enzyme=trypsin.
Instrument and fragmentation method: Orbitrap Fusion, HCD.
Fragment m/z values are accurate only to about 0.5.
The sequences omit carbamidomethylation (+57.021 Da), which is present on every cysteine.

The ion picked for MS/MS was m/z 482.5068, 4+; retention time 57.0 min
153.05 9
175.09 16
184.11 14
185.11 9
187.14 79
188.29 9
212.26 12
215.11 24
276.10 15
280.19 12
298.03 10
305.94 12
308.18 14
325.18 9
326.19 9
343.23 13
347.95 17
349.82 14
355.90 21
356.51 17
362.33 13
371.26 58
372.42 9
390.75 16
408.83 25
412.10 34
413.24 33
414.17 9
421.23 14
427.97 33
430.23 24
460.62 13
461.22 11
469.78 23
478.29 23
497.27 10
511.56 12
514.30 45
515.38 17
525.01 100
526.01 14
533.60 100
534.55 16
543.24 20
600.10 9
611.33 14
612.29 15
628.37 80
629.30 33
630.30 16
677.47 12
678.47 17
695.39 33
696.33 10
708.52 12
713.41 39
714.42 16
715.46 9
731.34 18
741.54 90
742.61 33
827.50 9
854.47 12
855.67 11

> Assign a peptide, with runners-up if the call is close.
{"EYHLSTIQTILNTHTR": "99%"}

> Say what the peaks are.
175.09 is y1, 276.10 is y2, 371.26 is y6++, 413.24 is y3, 414.17 is y3 iso1, 427.97 is y7++, 430.23 is b3, 497.27 is y4-NH3, 514.30 is y4, 515.38 is y4 iso1, 543.24 is b4, 611.33 is y5-NH3, 612.29 is b5-H2O, 628.37 is y5, 629.30 is y5 iso1, 731.34 is b6, 741.54 is y6, 742.61 is y6 iso1, 854.47 is y7

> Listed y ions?
y1, y2, y3, y4, y5, y6 and y7.